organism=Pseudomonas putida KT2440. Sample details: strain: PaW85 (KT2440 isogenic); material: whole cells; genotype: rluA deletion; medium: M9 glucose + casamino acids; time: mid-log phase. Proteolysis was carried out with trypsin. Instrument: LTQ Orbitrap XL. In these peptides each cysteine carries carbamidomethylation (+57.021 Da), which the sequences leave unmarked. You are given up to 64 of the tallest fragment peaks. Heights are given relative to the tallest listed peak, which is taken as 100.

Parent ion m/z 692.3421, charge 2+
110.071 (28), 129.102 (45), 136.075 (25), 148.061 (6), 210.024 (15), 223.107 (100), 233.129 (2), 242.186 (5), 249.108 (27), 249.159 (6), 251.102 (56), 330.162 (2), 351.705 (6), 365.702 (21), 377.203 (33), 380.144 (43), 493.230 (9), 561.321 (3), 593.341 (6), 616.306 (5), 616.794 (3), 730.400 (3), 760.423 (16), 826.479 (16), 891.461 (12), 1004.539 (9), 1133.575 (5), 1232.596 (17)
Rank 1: SYELMAQALKTE
Certainty: 0.99
Calculated mass: 1382.6752 Da | Precursor error: -4.0 ppm | Backbone bonds with an ion: 8 of 11 | Protein match: Luciferase-like monooxygenase (PP_0088, Q88RP1) | Measured neutral mass: 1382.670 Da | Order not shown by the fragments: S1-Y2, A6-Q7, A8-L9
Fragment assignments:
- 136.075: imm. Y
- 148.061: y1
- 223.107: a2
- 242.186: LK internal
- 249.108: y2
- 251.102: b2
- 377.203: y3
- 380.144: b3
- 493.230: b4
- 561.321: y5
- 760.423: y7
- 891.461: y8
- 1004.539: y9
- 1133.575: y10